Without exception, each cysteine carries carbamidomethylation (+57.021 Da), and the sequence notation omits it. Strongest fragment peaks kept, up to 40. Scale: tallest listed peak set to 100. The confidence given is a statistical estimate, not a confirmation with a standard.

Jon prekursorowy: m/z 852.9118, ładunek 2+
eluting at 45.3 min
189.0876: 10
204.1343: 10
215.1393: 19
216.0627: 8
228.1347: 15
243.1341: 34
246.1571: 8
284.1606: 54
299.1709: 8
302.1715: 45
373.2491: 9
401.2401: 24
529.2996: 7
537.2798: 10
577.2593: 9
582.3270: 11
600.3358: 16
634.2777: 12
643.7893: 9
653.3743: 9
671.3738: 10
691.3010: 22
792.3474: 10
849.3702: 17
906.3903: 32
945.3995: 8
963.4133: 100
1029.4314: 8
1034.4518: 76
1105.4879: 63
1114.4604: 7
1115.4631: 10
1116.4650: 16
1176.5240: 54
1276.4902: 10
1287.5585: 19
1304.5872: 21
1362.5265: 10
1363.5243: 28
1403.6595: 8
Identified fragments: {"204.1343": "y2", "577.2593": "y6", "634.2777": "y7", "691.3010": "y8", "792.3474": "y9", "849.3702": "y10", "906.3903": "y11", "963.4133": "y12", "1034.4518": "y13", "1105.4879": "y14", "1176.5240": "y15", "1304.5872": "y16", "1403.6595": "y17", "189.0876": "b2", "302.1715": "b3", "401.2401": "b4", "529.2996": "b5", "600.3358": "b6", "671.3738": "b7", "945.3995": "y12-H2O", "1287.5585": "y16-NH3", "643.7893": "y16-H2O^2+", "284.1606": "b3-H2O", "582.3270": "b6-H2O", "228.1347": "int VQ", "299.1709": "int VQA"}
Proposed peptides:
#1 TSIVQAAAGGGTGGGSNN(+0.98)GK, 85%
#2 TSIVQAAAGGGTGGGSN(+0.98)NGK, 10%
The fragments leave the site open.
PTMs: deamidation on N18 | Elemental formula: C67H113N23O29 | Calculated mass: 1703.8075 Da | Explained intensity: 78% | Bond coverage: 14 of 19 | Species: Mus musculus | Observed mass: 1703.809 Da

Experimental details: Organism of origin: Mus musculus. Sample details: genotype: wild type; health: healthy. Enzymatic digestion was performed using trypsin. Data were collected with HCD fragmentation on Q Exactive HF-X.